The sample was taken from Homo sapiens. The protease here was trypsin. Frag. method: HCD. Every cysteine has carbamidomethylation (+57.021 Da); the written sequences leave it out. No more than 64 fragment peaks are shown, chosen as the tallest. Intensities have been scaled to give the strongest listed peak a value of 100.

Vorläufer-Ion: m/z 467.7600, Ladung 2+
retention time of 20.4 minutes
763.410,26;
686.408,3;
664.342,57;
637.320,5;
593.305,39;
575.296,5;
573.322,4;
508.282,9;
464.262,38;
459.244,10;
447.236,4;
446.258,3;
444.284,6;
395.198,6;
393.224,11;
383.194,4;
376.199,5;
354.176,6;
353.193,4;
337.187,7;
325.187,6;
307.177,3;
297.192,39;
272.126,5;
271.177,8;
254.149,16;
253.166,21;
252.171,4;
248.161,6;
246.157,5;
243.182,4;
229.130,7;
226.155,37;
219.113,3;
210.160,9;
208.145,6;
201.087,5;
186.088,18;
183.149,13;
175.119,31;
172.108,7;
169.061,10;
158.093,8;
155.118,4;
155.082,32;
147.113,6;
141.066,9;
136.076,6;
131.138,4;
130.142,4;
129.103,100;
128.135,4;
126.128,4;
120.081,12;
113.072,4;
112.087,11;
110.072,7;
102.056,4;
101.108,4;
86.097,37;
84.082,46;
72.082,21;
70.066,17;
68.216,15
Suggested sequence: (carb)-KVAEAFAR (99%)
Mods: carbamylation on the N-terminus
Molecular formula: C41H67N13O12
Bonds covered: 7 of 7
Protein match: Glycerol-3-phosphate dehydrogenase [NAD(+)], cytoplasmic (GPD1, P21695)
Residues: 272-279
Identified fragments:
763.410,26 [y7];
686.408,3 [?];
664.342,57 [y6];
637.320,5 [?];
593.305,39 [y5];
575.296,5 [y5-H2O];
573.322,4 [?];
508.282,9 [?];
464.262,38 [y4];
459.244,10 [p-NH3++];
447.236,4 [y4-NH3];
446.258,3 [?];
444.284,6 [?];
395.198,6 [?];
393.224,11 [y3];
383.194,4 [?];
376.199,5 [y3-NH3];
354.176,6 [?];
353.193,4 [?];
337.187,7 [?];
325.187,6 [b3-NH3];
307.177,3 [?];
297.192,39 [?];
272.126,5 [internal AEA];
271.177,8 [b2];
254.149,16 [b2-NH3];
253.166,21 [b2-H2O];
252.171,4 [?];
248.161,6 [?];
246.157,5 [y2];
243.182,4 [a2];
229.130,7 [y2-NH3];
226.155,37 [?];
219.113,3 [?];
210.160,9 [?];
208.145,6 [?];
201.087,5 [?];
186.088,18 [?];
183.149,13 [?];
175.119,31 [y1];
172.108,7 [b1];
169.061,10 [?];
158.093,8 [y1-NH3];
155.118,4 [?];
155.082,32 [?];
147.113,6 [?];
141.066,9 [?];
136.076,6 [?];
131.138,4 [?];
130.142,4 [?];
129.103,100 [?];
128.135,4 [?];
126.128,4 [?];
120.081,12 [Imm-F];
113.072,4 [?];
112.087,11 [Imm-R-NH3];
110.072,7 [?];
102.056,4 [Imm-E];
101.108,4 [Imm-K];
86.097,37 [?];
84.082,46 [Imm-K-NH3];
72.082,21 [Imm-V];
70.066,17 [?];
68.216,15 [?]